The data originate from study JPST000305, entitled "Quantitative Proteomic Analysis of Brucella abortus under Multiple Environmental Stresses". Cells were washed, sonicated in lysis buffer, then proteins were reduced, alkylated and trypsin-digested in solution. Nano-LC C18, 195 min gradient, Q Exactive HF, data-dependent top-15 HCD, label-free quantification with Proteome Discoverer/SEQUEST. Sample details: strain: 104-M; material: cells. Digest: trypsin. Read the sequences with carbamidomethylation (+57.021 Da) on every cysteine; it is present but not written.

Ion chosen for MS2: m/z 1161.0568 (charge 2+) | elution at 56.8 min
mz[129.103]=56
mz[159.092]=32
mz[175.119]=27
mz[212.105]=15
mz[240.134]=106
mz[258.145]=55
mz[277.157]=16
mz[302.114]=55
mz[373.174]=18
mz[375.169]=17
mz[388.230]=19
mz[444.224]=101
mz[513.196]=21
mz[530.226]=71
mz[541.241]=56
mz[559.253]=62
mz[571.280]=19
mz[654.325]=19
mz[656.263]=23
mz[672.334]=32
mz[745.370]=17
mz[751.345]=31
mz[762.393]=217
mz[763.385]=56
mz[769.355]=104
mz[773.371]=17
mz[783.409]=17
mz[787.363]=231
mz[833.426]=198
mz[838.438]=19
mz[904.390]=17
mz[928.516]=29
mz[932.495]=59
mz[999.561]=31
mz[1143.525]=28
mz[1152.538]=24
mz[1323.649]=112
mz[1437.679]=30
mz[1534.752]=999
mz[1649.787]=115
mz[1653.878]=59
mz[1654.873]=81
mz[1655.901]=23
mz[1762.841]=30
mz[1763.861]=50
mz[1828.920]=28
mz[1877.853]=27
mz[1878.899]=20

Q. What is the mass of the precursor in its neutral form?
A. (m/z − 1.00728) × 2 = 2320.099 Da.

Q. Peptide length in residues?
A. 20 amino acid residues.

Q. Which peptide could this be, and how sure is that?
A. EKWDLDPNYPMVAPNYAAAR (prob. 0.99)

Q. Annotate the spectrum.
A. [(159.09, "immonium W"), (175.12, "y(1)+"), (212.11, "int PN"), (240.13, "b(2)-H2O+"), (258.15, "b(2)+"), (302.11, "int WD"), (375.17, "int PNY"), (388.23, "y(4)+"), (444.22, "b(3)+"), (530.23, "int WDLD"), (541.24, "b(4)-H2O+"), (559.25, "b(4)+"), (654.33, "b(5)-H2O+"), (672.33, "b(5)+"), (745.37, "y(7)-NH3+"), (762.39, "y(7)+"), (769.36, "b(6)-H2O+"), (787.36, "b(6)+"), (833.43, "y(8)+"), (932.50, "y(9)+"), (1143.53, "b(9)-H2O+"), (1152.54, "precursor-NH3++"), (1323.65, "y(12)+"), (1437.68, "y(13)+"), (1534.75, "y(14)+"), (1649.79, "y(15)+"), (1762.84, "y(16)+")]